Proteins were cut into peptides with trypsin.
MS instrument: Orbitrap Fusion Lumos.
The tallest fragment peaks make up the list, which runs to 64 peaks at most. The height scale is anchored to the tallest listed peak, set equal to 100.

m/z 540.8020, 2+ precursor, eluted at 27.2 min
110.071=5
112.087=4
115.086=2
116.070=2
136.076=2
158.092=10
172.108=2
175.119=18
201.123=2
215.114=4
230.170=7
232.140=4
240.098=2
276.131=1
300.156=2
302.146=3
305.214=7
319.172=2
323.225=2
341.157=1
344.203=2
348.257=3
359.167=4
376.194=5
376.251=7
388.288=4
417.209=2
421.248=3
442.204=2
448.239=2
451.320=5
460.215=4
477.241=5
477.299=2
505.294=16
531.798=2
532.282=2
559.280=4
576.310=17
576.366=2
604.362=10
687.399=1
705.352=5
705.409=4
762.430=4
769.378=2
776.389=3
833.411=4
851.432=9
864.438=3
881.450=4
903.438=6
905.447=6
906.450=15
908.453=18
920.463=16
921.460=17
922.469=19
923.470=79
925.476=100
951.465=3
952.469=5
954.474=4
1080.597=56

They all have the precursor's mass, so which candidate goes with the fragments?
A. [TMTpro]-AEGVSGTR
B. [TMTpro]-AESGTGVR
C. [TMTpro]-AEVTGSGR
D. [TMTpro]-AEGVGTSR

C = [TMTpro]-AEVTGSGR. How many b and y ions does each candidate match? 5 for A, 5 for B, 12 for C and 5 for D.

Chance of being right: 0.99
Ion assignments:
112.09: imm R-NH3
158.09: y1-NH3
175.12: y1
215.11: y2-NH3
232.14: y2
302.15: y3-NH3
305.21: intact tag
319.17: y3
348.26: a1
359.17: y4-NH3
376.19: y4
376.25: b1
460.22: y5-NH3
477.24: y5
477.30: a2
505.29: b2
531.80: parent-H2O^2+
559.28: y6-NH3
576.31: y6
576.37: a3
604.36: b3
687.40: b4-H2O
705.35: y7
705.41: b4
762.43: b5
1080.60: parent